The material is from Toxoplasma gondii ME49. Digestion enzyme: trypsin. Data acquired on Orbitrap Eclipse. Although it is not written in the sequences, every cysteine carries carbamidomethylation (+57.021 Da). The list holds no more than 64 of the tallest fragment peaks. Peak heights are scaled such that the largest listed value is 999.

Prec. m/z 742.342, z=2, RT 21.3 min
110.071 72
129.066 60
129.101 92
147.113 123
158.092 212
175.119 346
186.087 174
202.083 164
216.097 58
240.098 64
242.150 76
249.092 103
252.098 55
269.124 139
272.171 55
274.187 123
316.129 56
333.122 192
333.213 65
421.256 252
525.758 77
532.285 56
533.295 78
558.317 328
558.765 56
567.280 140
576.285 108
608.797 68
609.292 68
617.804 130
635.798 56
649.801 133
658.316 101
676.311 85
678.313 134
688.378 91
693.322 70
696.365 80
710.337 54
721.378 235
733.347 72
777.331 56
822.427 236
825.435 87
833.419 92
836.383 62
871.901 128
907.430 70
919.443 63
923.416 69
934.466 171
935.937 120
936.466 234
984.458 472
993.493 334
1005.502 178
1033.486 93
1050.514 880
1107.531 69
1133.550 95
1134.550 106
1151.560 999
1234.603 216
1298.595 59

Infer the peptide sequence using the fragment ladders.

The precursor m/z of 742.342 at charge 2+ translates to a neutral mass of 1482.669 Da.

Here is the y series, read from the C-terminus and starting from water plus a proton (19.018):
y1 175.119: +156.101 = R
y2 274.187: +99.068 = V
y3 421.256: +147.069 = F
y4 558.317: +137.061 = H
y5 721.378: +163.061 = Y
y6 822.427: +101.049 = T
y7 936.466: +114.039 = N
y8 993.493: +57.027 = G
y9 1050.514: +57.021 = G
y10 1151.560: +101.046 = T
y11 1298.595: +147.035 = M(+15.99)
The gap from the last y ion to the whole peptide (MH+) is 185.08, which corresponds to a gap (could be A + N, or G + Q, in either order)

b ions, from the N-terminus, starting at a proton (1.007):
b2 186.087: +185.080 = a gap (could be A + N, or G + Q, in either order)
b3 333.122: +147.035 = M(+15.99)

Combined: <185.080>M(ox)TGGNTYHFVR. These steps give only the mass of each gap.

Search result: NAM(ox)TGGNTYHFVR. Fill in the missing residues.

NA weighs 185.080, for the gap of 185.080.
Calculated mass 1482.667 Da; observed 1482.669 Da.

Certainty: 99%
What each peak is:
mz,ion
110.071,H immonium
158.092,a2
175.119,y1
186.087,b2
216.097,internal NT
249.092,internal M(ox)T
269.124,b3-CH4SO
274.187,y2
333.122,b3
421.256,y3
525.758,y9++
558.317,y4
567.280,y10-H2O++
576.285,y10++
617.804,y11-CH4SO++
649.801,y11++
676.311,y12-H2O++
710.337,precursor-CH4SO++
721.378,y5
822.427,y6
919.443,y7-NH3
936.466,y7
993.493,y8
1033.486,y9-NH3
1050.514,y9
1133.550,y10-H2O
1134.550,y10-H2O isotope
1151.560,y10
1234.603,y11-CH4SO
1298.595,y11